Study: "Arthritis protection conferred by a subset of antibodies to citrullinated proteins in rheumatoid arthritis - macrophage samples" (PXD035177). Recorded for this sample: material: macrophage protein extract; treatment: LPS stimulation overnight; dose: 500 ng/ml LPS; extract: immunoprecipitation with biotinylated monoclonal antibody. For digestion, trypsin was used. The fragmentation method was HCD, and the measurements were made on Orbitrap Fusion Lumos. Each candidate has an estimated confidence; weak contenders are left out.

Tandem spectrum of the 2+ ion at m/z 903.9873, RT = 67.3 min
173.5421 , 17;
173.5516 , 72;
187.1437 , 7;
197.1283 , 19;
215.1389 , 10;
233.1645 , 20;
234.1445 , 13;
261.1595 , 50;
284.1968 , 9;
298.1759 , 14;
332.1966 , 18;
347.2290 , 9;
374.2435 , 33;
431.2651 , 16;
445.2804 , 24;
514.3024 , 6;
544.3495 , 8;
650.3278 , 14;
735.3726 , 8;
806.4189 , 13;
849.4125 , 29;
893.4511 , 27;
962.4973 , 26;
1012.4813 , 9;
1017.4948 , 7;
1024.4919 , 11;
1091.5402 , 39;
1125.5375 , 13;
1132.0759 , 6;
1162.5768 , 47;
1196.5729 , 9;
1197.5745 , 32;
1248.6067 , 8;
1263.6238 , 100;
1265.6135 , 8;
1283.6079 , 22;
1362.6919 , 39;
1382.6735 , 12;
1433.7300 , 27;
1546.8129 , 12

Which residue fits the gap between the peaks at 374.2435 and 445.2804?
Gap: 71.0369 | Match: alanine (A) | Residue mass: 71.0371

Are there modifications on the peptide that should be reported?
Yes, the peptide carries carbamidomethylation on C11.

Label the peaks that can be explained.
233.16 = a_2; 234.14 = y_2; 261.16 = b_2; 284.20 = int LAV; 332.20 = int FLA; 347.23 = y_3; 374.24 = b_3; 431.27 = int FLAV; 445.28 = b_4; 544.35 = b_5; 735.37 = y_6; 849.41 = y_7; 962.50 = y_8; 1091.54 = y_9; 1162.58 = y_10; 1263.62 = y_11; 1362.69 = y_12; 1433.73 = y_13; 1546.81 = y_14

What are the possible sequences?
  IFLAVTAELNC[+57.0215]DLLSK (firm)

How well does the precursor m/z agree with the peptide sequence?
Theory gives m/z 903.9871; the error is then +0.2 ppm.

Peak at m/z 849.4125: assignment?
m/z 849.4125: y_7, the last 7 residues (NCDLLSK), charge 1+.

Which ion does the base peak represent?
m/z 1263.6238 is assigned as y_11, that is, the last 11 residues (TAELNCDLLSK), charge 1+.